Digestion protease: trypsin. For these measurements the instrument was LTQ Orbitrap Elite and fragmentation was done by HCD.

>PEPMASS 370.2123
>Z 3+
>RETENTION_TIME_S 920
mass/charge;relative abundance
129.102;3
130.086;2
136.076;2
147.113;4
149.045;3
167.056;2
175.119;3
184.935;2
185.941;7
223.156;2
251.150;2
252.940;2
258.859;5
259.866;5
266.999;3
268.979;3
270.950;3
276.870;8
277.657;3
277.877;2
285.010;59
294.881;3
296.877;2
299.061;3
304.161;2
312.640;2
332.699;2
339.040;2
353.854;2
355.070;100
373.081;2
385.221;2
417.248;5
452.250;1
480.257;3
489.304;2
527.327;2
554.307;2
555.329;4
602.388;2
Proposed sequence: LRDVAHIER (good, 90%)
Mods: none
Mass error: +0.2 ppm
Intensity explained: 8%
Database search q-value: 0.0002
Residues the ladder does not order: L1-D3, V4-A5
Fragment ions:
y1: 175.119
y4^2: 277.657
y2: 304.161
b3: 385.221
y3: 417.248
y4: 554.307
b5: 555.329